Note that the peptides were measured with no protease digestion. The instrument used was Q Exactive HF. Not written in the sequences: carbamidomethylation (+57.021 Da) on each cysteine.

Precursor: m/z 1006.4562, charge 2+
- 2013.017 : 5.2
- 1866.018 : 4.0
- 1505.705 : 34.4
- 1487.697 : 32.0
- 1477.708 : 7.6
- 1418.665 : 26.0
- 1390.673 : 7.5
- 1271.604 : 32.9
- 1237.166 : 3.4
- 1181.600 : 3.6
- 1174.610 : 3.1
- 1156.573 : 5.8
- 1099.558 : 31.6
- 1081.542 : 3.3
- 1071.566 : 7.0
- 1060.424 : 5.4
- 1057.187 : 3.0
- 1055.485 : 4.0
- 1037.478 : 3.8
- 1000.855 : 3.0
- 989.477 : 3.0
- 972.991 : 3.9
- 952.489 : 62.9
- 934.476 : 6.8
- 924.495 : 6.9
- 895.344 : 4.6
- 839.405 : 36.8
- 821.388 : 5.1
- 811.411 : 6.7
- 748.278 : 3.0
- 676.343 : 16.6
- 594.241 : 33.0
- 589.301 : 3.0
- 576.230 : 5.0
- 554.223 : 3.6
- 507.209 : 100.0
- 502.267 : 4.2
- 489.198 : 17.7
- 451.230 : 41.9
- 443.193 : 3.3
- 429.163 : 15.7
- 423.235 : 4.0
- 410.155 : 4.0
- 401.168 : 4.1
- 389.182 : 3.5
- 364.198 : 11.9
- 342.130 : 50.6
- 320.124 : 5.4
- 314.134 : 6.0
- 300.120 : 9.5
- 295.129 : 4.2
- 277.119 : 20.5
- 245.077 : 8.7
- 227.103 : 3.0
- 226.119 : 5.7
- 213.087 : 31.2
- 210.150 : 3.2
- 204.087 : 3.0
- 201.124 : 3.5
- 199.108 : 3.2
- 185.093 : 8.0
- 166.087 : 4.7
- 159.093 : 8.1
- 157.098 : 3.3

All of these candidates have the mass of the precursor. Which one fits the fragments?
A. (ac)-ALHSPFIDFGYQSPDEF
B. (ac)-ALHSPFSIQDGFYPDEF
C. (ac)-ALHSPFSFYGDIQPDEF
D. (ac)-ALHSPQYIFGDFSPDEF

Answer: D
How many b and y ions does each candidate match? 9 for A, 7 for B, 7 for C and 16 for D.

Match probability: 99%
Interpreted peaks: y4 = 507.21, b8 = 952.49, int PDE = 342.13, b4 = 451.23, b7 = 839.41, b13 = 1505.71, y5 = 594.24, b11 = 1271.60, b13-H2O = 1487.70, b9 = 1099.56, int PD = 213.09, b12 = 1418.67, y2-H2O = 277.12, y4-H2O = 489.20, b6 = 676.34, int SPDE = 429.16, b3 = 364.20, int SPD = 300.12, int DE = 245.08, int SP = 185.09, a13 = 1477.71, a12 = 1390.67, a9 = 1071.57, a8 = 924.50, b8-H2O = 934.48, a7 = 811.41, b10 = 1156.57, int PQ = 226.12, y9 = 1060.42, int FGD = 320.12, b7-H2O = 821.39, y5-H2O = 576.23, y1 = 166.09, y8-H2O = 895.34, int PQYI = 502.27, y2 = 295.13, a4 = 423.24, y3 = 410.16, int PQY = 389.18, int SP-CO = 157.10, b9-H2O = 1081.54